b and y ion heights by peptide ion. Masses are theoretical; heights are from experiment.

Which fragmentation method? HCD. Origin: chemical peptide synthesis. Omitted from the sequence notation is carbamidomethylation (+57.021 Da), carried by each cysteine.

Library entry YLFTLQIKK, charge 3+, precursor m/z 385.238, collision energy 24
m/z 439.279 (I 100) "y7^2", m/z 730.482 (I 54) "y6", m/z 629.434 (I 49) "y5", m/z 495.821 (I 28) "y8^2", m/z 277.155 (I 21) "b2"
m/z 365.745 (I 21) "y6^2", m/z 516.350 (I 17) "y4", m/z 147.113 (I 14) "y1", m/z 388.292 (I 12) "y3", m/z 275.208 (I 12) "y2"
m/z 877.551 (I 7) "y7", m/z 315.221 (I 6) "y5^2", m/z 525.271 (I 3) "b4", m/z 424.223 (I 2) "b3"

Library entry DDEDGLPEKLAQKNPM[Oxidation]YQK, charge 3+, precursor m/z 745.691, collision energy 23
m/z 795.919 (I 100) "y13^2", m/z 938.485 (I 85) "y16^2", m/z 231.061 (I 38) "b2", m/z 880.972 (I 31) "y15^2", m/z 852.461 (I 22) "y14^2"
m/z 360.104 (I 22) "b3", m/z 682.323 (I 18) "y5", m/z 1003.007 (I 14) "y17^2", m/z 645.236 (I 12) "b6", m/z 777.376 (I 11) "b14^2"
m/z 475.131 (I 8) "b4", m/z 147.113 (I 8) "y1", m/z 924.461 (I 8) "y7", m/z 532.152 (I 7) "b5", m/z 462.734 (I 7) "y7^2"
m/z 1044.981 (I 6) "b18^2", m/z 275.171 (I 5) "y2", m/z 682.871 (I 5) "y11^2", m/z 562.282 (I 5) "y9^2", m/z 438.235 (I 3) "y3"
m/z 1052.519 (I 3) "y8", m/z 720.354 (I 3) "b13^2", m/z 618.824 (I 2) "y10^2", m/z 526.763 (I 2) "y8^2", m/z 341.665 (I 2) "y5^2"

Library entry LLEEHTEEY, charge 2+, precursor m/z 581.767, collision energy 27
m/z 182.081 (I 100) "y1", m/z 227.175 (I 69) "b2", m/z 936.358 (I 60) "y7", m/z 981.452 (I 33) "b8", m/z 1049.442 (I 26) "y8"
m/z 852.410 (I 17) "b7", m/z 678.273 (I 13) "y5", m/z 807.316 (I 8) "y6", m/z 491.230 (I 8) "b8^2", m/z 622.320 (I 7) "b5"
m/z 311.124 (I 7) "y2", m/z 723.367 (I 7) "b6", m/z 426.709 (I 5) "b7^2", m/z 356.218 (I 4) "b3", m/z 525.225 (I 3) "y8^2"
m/z 541.214 (I 2) "y4", m/z 485.261 (I 1) "b4", m/z 362.187 (I 1) "b6^2", m/z 440.166 (I 1) "y3", m/z 311.663 (I 1) "b5^2"

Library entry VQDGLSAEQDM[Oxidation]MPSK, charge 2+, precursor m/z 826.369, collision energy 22
m/z 1139.471 (I 100) "y10", m/z 1424.603 (I 70) "y13", m/z 228.134 (I 46) "b2", m/z 331.198 (I 40) "y3", m/z 1052.439 (I 38) "y9"
m/z 981.402 (I 35) "y8", m/z 852.359 (I 30) "y7", m/z 1309.576 (I 28) "y12", m/z 776.835 (I 17) "y14^2", m/z 462.238 (I 12) "y4"
m/z 1252.555 (I 11) "y11", m/z 513.267 (I 11) "b5", m/z 400.183 (I 10) "b4", m/z 609.273 (I 10) "y5", m/z 724.300 (I 9) "y6"

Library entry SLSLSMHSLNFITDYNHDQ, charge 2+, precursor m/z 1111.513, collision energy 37
m/z 399.162 (I 100) "y3", m/z 201.123 (I 89) "b2", m/z 288.155 (I 60) "b3", m/z 756.371 (I 41) "b7", m/z 513.205 (I 38) "y4"
m/z 843.403 (I 36) "b8", m/z 676.269 (I 33) "y5", m/z 1217.598 (I 29) "b11", m/z 1070.530 (I 26) "b10", m/z 892.343 (I 16) "y7"
m/z 791.295 (I 14) "y6", m/z 956.487 (I 11) "b9"

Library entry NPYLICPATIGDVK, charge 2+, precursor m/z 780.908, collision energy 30
m/z 960.482 (I 100) "y9", m/z 800.451 (I 92) "y8", m/z 1073.566 (I 79) "y10", m/z 375.166 (I 68) "b3", m/z 1186.650 (I 49) "y11"
m/z 488.250 (I 43) "b4", m/z 212.103 (I 24) "b2", m/z 147.113 (I 21) "y1", m/z 418.230 (I 15) "y4", m/z 246.181 (I 14) "y2"
m/z 601.334 (I 13) "b5", m/z 531.314 (I 10) "y5", m/z 632.361 (I 10) "y6", m/z 761.365 (I 9) "b6", m/z 1349.713 (I 9) "y12"
m/z 723.887 (I 8) "y13^2", m/z 480.745 (I 7) "y9^2", m/z 1030.503 (I 3) "b9"

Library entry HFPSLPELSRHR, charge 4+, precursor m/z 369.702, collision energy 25
m/z 447.749 (I 100) "y7^2", m/z 298.835 (I 26) "y7^3", m/z 285.135 (I 23) "b2", m/z 469.219 (I 22) "b4", m/z 399.222 (I 12) "y6^2"
m/z 334.701 (I 9) "y5^2", m/z 175.119 (I 8) "y1", m/z 582.303 (I 3) "b5", m/z 312.178 (I 2) "y2", m/z 555.311 (I 1) "y4"
m/z 504.291 (I 1) "y8^2", m/z 668.395 (I 1) "y5", m/z 340.182 (I 1) "b6^2", m/z 278.159 (I 1) "y4^2", m/z 468.279 (I 1) "y3"
m/z 382.187 (I 1) "b3"

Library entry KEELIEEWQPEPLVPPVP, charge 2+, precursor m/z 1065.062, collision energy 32
m/z 409.245 (I 100) "y4", m/z 312.192 (I 7) "y3", m/z 1185.579 (I 6) "b9", m/z 1057.520 (I 3) "b8", m/z 116.071 (I 2) "y1"
m/z 871.441 (I 2) "b7", m/z 613.356 (I 2) "b5", m/z 215.139 (I 2) "y2", m/z 742.398 (I 2) "b6", m/z 508.313 (I 1) "y5"
m/z 500.271 (I 1) "b4", m/z 1411.674 (I 1) "b11", m/z 718.450 (I 1) "y7", m/z 387.187 (I 1) "b3", m/z 258.145 (I 1) "b2"
m/z 754.867 (I 1) "b12^2"